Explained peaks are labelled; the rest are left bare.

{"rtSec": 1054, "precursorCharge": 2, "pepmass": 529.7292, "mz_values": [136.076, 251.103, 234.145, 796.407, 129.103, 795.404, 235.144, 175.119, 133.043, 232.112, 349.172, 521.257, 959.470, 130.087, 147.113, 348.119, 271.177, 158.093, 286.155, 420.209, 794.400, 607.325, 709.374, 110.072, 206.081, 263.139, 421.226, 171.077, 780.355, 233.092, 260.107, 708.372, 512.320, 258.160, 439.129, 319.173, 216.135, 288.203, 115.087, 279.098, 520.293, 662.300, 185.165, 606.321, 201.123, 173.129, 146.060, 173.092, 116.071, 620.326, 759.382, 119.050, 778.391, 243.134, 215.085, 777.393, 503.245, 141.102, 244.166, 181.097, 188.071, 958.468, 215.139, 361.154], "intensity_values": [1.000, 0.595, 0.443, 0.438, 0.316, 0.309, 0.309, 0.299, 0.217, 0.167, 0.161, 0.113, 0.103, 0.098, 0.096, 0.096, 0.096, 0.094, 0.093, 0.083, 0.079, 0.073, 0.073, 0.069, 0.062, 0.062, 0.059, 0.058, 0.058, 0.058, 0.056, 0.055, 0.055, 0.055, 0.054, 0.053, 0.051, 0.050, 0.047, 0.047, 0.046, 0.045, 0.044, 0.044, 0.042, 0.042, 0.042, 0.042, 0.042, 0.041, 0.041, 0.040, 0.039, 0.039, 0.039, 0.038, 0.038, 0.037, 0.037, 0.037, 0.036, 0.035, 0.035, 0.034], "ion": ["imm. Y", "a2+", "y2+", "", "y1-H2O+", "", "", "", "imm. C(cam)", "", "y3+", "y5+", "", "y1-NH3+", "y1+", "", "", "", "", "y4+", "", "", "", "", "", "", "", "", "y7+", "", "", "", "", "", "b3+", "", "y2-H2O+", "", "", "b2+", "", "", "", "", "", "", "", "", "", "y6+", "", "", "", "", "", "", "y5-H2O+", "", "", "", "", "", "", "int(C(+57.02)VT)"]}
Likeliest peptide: DYC(+57.02)VTAN(+0.98)SK (0.99)
Calculated mass: 1057.4386 Da; Precursor mass error: +4.9 ppm; Protein's organism: Mus musculus; Measured neutral mass: 1057.444 Da

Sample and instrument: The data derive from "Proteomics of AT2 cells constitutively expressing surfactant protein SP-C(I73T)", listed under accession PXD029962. Derived from Mus musculus. AT2 cells isolated, proteins extracted by MPLEx, reduced, alkylated, trypsin digested, C18 desalted; nanoLC (70 cm C18) on Q Exactive HF-X, data-dependent HCD, label-free. Recorded for this sample: strain: C57BL/6J; material: isolated lung alveolar type 2 cells; genotype: wild type (WT/CreERT). The protease used was trypsin. The spectra were recorded with HCD fragmentation.